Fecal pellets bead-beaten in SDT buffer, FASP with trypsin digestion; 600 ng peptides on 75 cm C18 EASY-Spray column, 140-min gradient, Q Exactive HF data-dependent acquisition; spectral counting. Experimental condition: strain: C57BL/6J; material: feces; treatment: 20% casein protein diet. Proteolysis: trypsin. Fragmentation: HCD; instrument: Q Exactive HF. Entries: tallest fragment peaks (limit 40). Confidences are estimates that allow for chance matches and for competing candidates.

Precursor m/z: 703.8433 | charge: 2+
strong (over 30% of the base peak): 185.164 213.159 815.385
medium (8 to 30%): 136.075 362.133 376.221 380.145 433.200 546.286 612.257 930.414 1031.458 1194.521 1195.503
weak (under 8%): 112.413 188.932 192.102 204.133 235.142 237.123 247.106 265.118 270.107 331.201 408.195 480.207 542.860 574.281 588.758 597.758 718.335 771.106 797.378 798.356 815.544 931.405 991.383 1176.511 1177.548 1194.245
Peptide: LVYTDPGDINDGK [99%]
Mods: none
Intensity explained: 87%
Protein: Aminopeptidase NAALADL1 (Naaladl1, Q7M758)
Protein positions: 219-231
Specificity: one end was not made by the enzyme
Order not fixed by the main ion series: L1-V2, G7-D8, N10-D11, G12-K13
Assignments:
- imm Y, 136.075
- a2, 185.164
- y2, 204.133
- b2, 213.159
- internal-YT-CO, 237.123
- internal-YT-H2O, 247.106
- internal-YT, 265.118
- internal-DPG, 270.107
- internal-YTD-H2O, 362.133
- b3, 376.221
- internal-YTD, 380.145
- y8^2, 408.195
- y4, 433.200
- y5, 546.286
- b5-H2O, 574.281
- y11-H2O^2, 588.758
- y11^2, 597.758
- internal-PGDIND, 612.257
- y7, 718.335
- y8-H2O, 797.378
- y8-NH3, 798.356
- y8, 815.385
- y9, 930.414
- y10, 1031.458
- y11-H2O, 1176.511
- y11, 1194.521